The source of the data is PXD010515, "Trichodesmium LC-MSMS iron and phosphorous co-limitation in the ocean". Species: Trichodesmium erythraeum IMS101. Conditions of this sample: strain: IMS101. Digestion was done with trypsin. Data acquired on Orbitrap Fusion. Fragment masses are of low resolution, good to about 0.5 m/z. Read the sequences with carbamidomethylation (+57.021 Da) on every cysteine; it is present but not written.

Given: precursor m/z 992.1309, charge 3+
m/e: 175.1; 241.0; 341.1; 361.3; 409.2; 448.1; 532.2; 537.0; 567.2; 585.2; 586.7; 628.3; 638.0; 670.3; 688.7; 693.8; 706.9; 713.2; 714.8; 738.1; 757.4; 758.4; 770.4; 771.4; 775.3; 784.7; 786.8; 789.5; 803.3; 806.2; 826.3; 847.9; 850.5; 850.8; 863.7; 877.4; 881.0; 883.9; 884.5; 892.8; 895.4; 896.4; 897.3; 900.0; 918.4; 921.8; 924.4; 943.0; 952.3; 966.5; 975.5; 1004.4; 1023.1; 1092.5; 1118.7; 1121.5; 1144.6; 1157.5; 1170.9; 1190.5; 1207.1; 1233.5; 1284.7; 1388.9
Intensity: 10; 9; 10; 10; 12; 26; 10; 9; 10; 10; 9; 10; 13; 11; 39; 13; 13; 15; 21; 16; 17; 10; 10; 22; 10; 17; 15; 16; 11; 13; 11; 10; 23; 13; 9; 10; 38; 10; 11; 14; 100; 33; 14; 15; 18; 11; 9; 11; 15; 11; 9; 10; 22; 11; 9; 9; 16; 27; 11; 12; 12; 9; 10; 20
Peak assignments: 175.1 = y1 | 409.2 = y3 | 670.3 = y5 | 895.4 = y7 | 1157.5 = y9 | 361.3 = b3 | 532.2 = b5 | 789.5 = b7 | 918.4 = b8 | 1144.6 = b10 | 1233.5 = b21²⁺ | 877.4 = y7-H2O | 771.4 = b7-H2O | 896.4 = y7 13C
What it could be:
* VTCGNKEEILENNQSTYVPQCTPHR [99%]
Modifications: only the fixed ones; Elemental formula: C123H196N38O44S2; Calculated mass: 2973.3709 Da; Mass error: -0.0 ppm; Intensity explained: 31%; Cleavages seen: 11 of 24; Protein: Mannose-6-phosphate isomerase (Tery_0471, Q118Z7); Residues: 75-99; Taxon: Trichodesmium erythraeum; Stretches of unproven order: V1-C3, G4-N5, K6-E7, E11-T16, Y17-V18, P19-Q20, P23-H24